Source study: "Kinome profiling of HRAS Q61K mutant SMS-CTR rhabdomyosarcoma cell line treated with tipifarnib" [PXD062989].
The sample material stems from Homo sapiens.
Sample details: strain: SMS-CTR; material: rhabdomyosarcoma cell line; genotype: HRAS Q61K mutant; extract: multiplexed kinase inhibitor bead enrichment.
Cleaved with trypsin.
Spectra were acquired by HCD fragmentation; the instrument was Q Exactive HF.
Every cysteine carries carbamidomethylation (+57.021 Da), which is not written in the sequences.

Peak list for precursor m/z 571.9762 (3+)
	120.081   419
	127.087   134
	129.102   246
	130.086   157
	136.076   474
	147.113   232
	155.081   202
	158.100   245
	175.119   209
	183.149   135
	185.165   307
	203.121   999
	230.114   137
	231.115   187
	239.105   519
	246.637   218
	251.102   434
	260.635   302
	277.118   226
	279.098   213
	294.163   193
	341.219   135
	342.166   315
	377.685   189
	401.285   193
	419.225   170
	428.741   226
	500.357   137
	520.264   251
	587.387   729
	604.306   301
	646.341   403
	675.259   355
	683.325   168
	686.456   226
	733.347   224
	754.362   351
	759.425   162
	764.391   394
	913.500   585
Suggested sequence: LVQVQALTQEGQGAGSK
Posterior probability: 0.90
Elemental formula: C72H124N22O26
Theoretical neutral mass: 1712.9057 Da
Intensity explained: 15%
Backbone bonds with an ion: 5 of 16
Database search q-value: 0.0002
Observed mass: 1712.907 Da
Peptide ends: one end was not made by the enzyme
Identified fragments: 129.102 y1-H2O, 130.086 y1-NH3, 147.113 y1, 185.165 a2, 341.219 b3, 419.225 y5, 604.306 y7, 733.347 y8